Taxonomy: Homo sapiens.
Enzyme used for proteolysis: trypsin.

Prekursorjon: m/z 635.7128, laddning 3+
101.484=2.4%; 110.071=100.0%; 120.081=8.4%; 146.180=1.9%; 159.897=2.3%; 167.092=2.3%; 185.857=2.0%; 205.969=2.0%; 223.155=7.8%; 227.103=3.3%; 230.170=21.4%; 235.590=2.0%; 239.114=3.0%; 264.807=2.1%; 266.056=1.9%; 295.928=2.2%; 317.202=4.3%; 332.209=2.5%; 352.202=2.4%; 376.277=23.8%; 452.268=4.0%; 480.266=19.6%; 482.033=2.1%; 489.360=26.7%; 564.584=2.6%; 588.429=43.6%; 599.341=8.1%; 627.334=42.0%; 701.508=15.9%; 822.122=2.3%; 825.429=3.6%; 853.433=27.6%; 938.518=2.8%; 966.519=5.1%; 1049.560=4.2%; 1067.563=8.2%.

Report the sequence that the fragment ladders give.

The precursor, m/z 635.7128 with charge state 3+, has neutral mass 1904.117 Da.

y series (read from the C-terminus; start 19.018, water plus a proton):
y1 376.277: +357.259 = K(+229.16)
y2 489.360: +113.083 = L/I
y3 588.429: +99.069 = V
y4 701.508: +113.079 = L/I
The whole peptide (MH+) lies 1203.62 above the last y ion, matching an unassigned stretch

b ladder (N-terminus first), start = proton (1.007):
b1 317.202: +316.195 = S with the terminal +229.16
b2 480.266: +163.064 = Y
b3 627.334: +147.068 = F
b5 853.433: +226.099 = a gap that fits E + P (order open)
b6 966.519: +113.086 = L/I
b7 1067.563: +101.044 = T

b 1067.563 plus y 701.508 differs from the neutral mass plus two protons by 137.06 = H

That gives [TMT6plex]-SYF[gap 226.099]LTHLVLK[TMT6plex]; these steps do not settle the rest. L = Leu or Ile.

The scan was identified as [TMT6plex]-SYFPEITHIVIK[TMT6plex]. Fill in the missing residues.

Gap 226.099 -> PE (226.095)
Total: 1904.118 Da calculated, 1904.117 Da from the precursor.

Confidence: high, 99%
Interpreted peaks: imm. H at 110.071; imm. F at 120.081; internal PE at 227.103; tag ion at 230.170; internal TH at 239.114; b1 at 317.202; y1 at 376.277; a2 at 452.268; b2 at 480.266; y2 at 489.360; y3 at 588.429; a3 at 599.341; b3 at 627.334; y4 at 701.508; a5 at 825.429; b5 at 853.433; a6 at 938.518; b6 at 966.519; b7-H2O at 1049.560; b7 at 1067.563